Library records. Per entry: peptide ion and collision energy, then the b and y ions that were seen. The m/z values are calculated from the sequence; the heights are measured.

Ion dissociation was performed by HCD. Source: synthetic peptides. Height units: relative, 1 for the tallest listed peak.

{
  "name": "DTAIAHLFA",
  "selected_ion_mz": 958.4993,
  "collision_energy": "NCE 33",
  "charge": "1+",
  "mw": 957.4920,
  "msms": [[217.082, 0.030, "b_2"], [288.119, 0.190, "b_3"], [350.207, 0.010, "y_3"], [401.203, 0.260, "b_4"], [472.240, 0.330, "b_5"], [487.266, 0.270, "y_4"], [558.303, 0.120, "y_5"], [609.299, 1.000, "b_6"], [671.388, 0.020, "y_6"], [722.383, 0.500, "b_7"], [869.452, 0.110, "b_8"]]
}

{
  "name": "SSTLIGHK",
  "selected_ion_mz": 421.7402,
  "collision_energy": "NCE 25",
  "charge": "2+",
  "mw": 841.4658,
  "msms": [[147.113, 0.120, "y_1"], [175.071, 0.420, "b_2"], [276.119, 0.160, "b_3"], [284.172, 0.100, "y_2"], [334.708, 0.540, "y_6 2+"], [341.193, 0.500, "y_3"], [378.224, 0.350, "y_7 2+"], [389.203, 0.150, "b_4"], [454.277, 0.800, "y_4"], [502.287, 0.020, "b_5"], [567.361, 0.650, "y_5"], [668.409, 1.000, "y_6"], [696.367, 0.050, "b_7"], [755.441, 0.160, "y_7"]]
}

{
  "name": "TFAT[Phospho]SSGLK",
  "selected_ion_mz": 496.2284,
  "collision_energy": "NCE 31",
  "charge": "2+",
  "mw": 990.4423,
  "msms": [[147.113, 0.590, "y_1"], [249.123, 1.000, "b_2"], [260.197, 0.090, "y_2"], [317.218, 0.170, "y_3"], [320.160, 0.110, "b_3"], [404.250, 0.180, "y_4"], [445.705, 0.260, "y_8 2+"], [491.282, 0.450, "y_5"], [672.296, 0.140, "y_6"], [743.333, 0.520, "y_7"], [890.402, 0.170, "y_8"]]
}

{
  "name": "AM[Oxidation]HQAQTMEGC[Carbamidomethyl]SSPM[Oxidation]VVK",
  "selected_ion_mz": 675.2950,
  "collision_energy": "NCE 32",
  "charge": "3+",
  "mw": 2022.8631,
  "msms": [[147.113, 0.380, "y_1"], [173.128, 0.240, "y_3 2+"], [246.181, 0.310, "y_2"], [295.173, 0.210, "y_5 2+"], [356.139, 0.230, "b_3"], [392.674, 0.400, "b_7 2+"], [484.197, 0.510, "b_4"], [492.285, 0.170, "y_4"], [555.234, 0.280, "b_5"], [589.338, 0.940, "y_5"], [676.370, 0.500, "y_6"], [683.293, 0.320, "b_6"], [763.402, 1.000, "y_7"], [784.341, 0.570, "b_7"], [915.381, 0.270, "b_8"], [923.432, 0.360, "y_8"], [980.454, 0.970, "y_9"], [1109.497, 0.530, "y_10"]]
}

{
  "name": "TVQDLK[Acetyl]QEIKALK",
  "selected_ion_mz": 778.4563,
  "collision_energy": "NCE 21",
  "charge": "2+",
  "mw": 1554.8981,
  "msms": [[147.113, 0.240, "y_1"], [201.123, 0.170, "b_2"], [260.197, 0.160, "y_2"], [329.182, 0.080, "b_3"], [331.234, 0.230, "y_3"], [444.209, 0.220, "b_4"], [459.329, 0.090, "y_4"], [556.856, 0.050, "y_9 2+"], [557.293, 0.090, "b_5"], [613.343, 0.240, "b_10 2+"], [614.369, 0.070, "y_10 2+"], [648.862, 0.610, "b_11 2+"], [678.398, 1.000, "y_11 2+"], [701.456, 0.090, "y_6"], [705.404, 0.180, "b_12 2+"], [829.514, 0.200, "y_7"], [999.620, 0.250, "y_8"], [1097.584, 0.160, "b_9"], [1112.704, 0.200, "y_9"], [1225.679, 0.050, "b_10"], [1227.731, 0.190, "y_10"], [1296.716, 0.170, "b_11"], [1355.789, 0.090, "y_11"], [1409.800, 0.360, "b_12"]]
}

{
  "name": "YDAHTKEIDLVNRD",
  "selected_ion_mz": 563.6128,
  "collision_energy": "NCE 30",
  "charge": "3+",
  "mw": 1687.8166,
  "msms": [[134.045, 0.421, "y_1"], [279.098, 0.386, "b_2"], [290.146, 0.035, "y_2"], [308.674, 0.053, "y_5 2+"], [350.135, 0.053, "b_3"], [404.189, 0.526, "y_3"], [423.193, 0.193, "b_7 2+"], [479.735, 0.246, "b_8 2+"], [487.194, 0.088, "b_4"], [503.257, 1.000, "y_4"], [537.249, 0.368, "b_9 2+"], [551.299, 0.105, "y_9 2+"], [593.791, 0.175, "b_10 2+"], [601.822, 0.211, "y_10 2+"], [616.341, 0.825, "y_5"], [670.352, 0.281, "y_11 2+"], [705.870, 0.351, "y_12 2+"], [731.368, 0.877, "y_6"], [763.384, 0.351, "y_13 2+"], [778.397, 0.053, "b_13 2+"], [844.452, 0.193, "y_7"], [845.379, 0.158, "b_7"], [958.463, 0.070, "b_8"], [973.495, 0.105, "y_8"], [1073.490, 0.070, "b_9"], [1202.638, 0.035, "y_10"]]
}

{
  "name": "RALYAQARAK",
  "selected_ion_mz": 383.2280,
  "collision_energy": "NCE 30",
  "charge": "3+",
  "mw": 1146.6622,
  "msms": [[147.113, 0.030, "y_1"], [218.150, 0.020, "y_2"], [223.148, 0.030, "y_4 2+"], [228.146, 0.150, "b_2"], [287.177, 0.030, "y_5 2+"], [288.169, 0.040, "b_5 2+"], [322.696, 0.070, "y_6 2+"], [341.230, 1.000, "b_3"], [374.251, 0.060, "y_3"], [445.288, 0.480, "y_4"], [465.767, 0.090, "b_8 2+"], [501.286, 0.030, "b_9 2+"], [504.293, 0.840, "b_4"], [573.347, 0.460, "y_5"], [575.330, 0.260, "b_5"], [644.384, 0.280, "y_6"], [703.389, 0.040, "b_6"], [807.447, 0.030, "y_7"]]
}

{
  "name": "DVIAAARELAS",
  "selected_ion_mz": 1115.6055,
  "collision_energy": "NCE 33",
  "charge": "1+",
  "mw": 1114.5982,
  "msms": [[215.103, 0.170, "b_2"], [328.187, 0.350, "b_3"], [399.224, 0.390, "b_4"], [470.261, 0.320, "b_5"], [541.298, 0.170, "b_6"], [575.315, 0.070, "y_5"], [646.352, 0.070, "y_6"], [697.399, 0.270, "b_7"], [717.389, 0.090, "y_7"], [788.426, 0.050, "y_8"], [826.442, 0.160, "b_8"], [901.510, 0.060, "y_9"], [939.526, 0.120, "b_9"], [1000.579, 1.000, "y_10"], [1010.563, 0.350, "b_10"]]
}

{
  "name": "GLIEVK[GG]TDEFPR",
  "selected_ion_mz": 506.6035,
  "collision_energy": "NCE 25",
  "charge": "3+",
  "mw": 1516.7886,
  "msms": [[171.113, 0.300, "b_2"], [175.119, 0.020, "y_1"], [272.172, 0.200, "y_2"], [284.197, 0.120, "b_3"], [377.727, 0.040, "b_6 2+"], [382.682, 0.050, "y_6 2+"], [413.239, 0.110, "b_4"], [419.240, 0.210, "y_3"], [503.751, 0.350, "y_7 2+"], [512.308, 0.030, "b_5"], [548.283, 0.190, "y_4"], [553.285, 0.540, "y_8 2+"], [617.807, 0.360, "y_9 2+"], [663.310, 0.210, "y_5"], [674.349, 1.000, "y_10 2+"], [764.357, 0.420, "y_6"], [1006.495, 0.130, "y_7"], [1105.564, 0.060, "y_8"]]
}

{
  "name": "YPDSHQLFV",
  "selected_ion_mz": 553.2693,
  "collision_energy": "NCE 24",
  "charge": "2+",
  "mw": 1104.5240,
  "msms": [[118.086, 0.160, "y_1"], [261.123, 0.080, "b_2"], [265.155, 0.820, "y_2"], [364.654, 0.200, "b_6 2+"], [376.150, 0.020, "b_3"], [378.239, 0.040, "y_3"], [421.196, 0.770, "b_7 2+"], [471.738, 0.760, "y_8 2+"], [494.730, 0.930, "b_8 2+"], [506.297, 0.050, "y_4"], [600.241, 0.090, "b_5"], [643.356, 0.020, "y_5"], [728.300, 0.270, "b_6"], [730.388, 0.050, "y_6"], [841.384, 1.000, "b_7"], [845.415, 0.210, "y_7"], [942.468, 0.290, "y_8"], [988.452, 0.270, "b_8"]]
}

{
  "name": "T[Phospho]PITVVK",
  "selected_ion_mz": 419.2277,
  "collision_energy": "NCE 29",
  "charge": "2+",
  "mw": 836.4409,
  "msms": [[147.113, 0.400, "y_1"], [246.181, 0.190, "y_2"], [328.721, 0.870, "y_6 2+"], [345.250, 0.090, "y_3"], [446.297, 0.500, "y_4"], [559.381, 0.520, "y_5"], [656.434, 1.000, "y_6"]]
}

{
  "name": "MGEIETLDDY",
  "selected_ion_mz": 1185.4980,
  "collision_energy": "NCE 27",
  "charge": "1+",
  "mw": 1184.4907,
  "msms": [[182.081, 0.080, "y_1"], [189.069, 0.100, "b_2"], [297.108, 0.090, "y_2"], [318.112, 1.000, "b_3"], [412.135, 0.180, "y_3"], [431.196, 0.540, "b_4"], [525.219, 0.090, "y_4"], [560.238, 0.480, "b_5"], [626.267, 0.320, "y_5"], [661.286, 0.600, "b_6"], [755.309, 0.160, "y_6"], [774.370, 0.290, "b_7"], [868.393, 0.050, "y_7"], [889.397, 0.240, "b_8"], [1004.424, 0.250, "b_9"]]
}

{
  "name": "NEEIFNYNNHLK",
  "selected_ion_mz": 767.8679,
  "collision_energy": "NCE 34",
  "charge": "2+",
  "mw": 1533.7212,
  "msms": [[147.113, 0.060, "y_1"], [244.093, 1.000, "b_2"], [260.197, 0.070, "y_2"], [373.135, 0.940, "b_3"], [397.256, 0.170, "y_3"], [451.728, 0.010, "y_7 2+"], [486.219, 0.080, "b_4"], [511.299, 0.090, "y_4"], [525.262, 0.030, "y_8 2+"], [625.342, 0.130, "y_5"], [788.405, 0.170, "y_6"], [902.448, 0.260, "y_7"], [1049.516, 0.450, "y_8"], [1162.600, 0.140, "y_9"], [1291.643, 0.080, "y_10"]]
}